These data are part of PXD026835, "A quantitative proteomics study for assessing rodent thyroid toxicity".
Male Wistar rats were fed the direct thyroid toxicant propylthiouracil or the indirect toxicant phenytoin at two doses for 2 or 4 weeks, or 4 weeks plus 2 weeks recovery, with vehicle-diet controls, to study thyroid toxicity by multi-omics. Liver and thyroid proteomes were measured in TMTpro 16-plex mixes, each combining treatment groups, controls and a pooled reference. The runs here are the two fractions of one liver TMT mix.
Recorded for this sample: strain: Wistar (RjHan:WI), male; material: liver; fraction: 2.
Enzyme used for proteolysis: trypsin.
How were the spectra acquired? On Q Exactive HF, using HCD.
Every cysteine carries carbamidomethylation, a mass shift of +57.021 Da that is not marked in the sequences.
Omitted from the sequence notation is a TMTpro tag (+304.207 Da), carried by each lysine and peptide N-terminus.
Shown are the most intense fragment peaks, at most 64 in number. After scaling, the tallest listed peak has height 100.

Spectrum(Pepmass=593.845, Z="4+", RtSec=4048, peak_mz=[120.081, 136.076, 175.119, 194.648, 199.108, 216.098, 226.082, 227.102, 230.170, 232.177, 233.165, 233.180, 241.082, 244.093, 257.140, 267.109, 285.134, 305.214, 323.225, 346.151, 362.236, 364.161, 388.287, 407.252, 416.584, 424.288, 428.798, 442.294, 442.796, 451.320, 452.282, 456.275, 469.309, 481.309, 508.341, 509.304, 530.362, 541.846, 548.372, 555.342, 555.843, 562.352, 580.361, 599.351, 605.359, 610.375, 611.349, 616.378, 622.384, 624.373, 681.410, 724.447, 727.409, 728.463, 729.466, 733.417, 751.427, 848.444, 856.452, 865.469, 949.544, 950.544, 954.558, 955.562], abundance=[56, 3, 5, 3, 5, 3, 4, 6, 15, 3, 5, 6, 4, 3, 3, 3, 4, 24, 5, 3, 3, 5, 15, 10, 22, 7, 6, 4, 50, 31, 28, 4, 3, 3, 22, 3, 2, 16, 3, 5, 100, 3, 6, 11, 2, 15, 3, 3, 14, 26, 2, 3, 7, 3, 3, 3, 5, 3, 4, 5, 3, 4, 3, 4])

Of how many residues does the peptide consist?
12 residues.

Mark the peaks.
y1 +K: 451.320
y2 +G: 508.341
y3 +N: 622.384
y4 +E: 751.427
y5 +N: 865.469
b1 +F: 452.282
b2^2+ +K: 442.796
b4^2+ +PE: 555.843
b5^2+ +H: 624.373
b5^3+: 416.584
y3-NH3: 605.359
y4-H2O: 733.417
y5-NH3: 848.444
a1: 424.288
PE-CO internal: 199.108
NE-CO internal: 216.098
NE-H2O internal: 226.082
PE internal: 227.102
NE internal: 244.093
HF-CO internal: 257.140
EH internal: 267.109
HF internal: 285.134
PEH-H2O internal: 346.151
PEH internal: 364.161
KP internal: 530.362
Imm-F: 120.081
cleaved tag: 305.214

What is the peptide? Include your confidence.
FKPEHFLNENGK - confident, 99%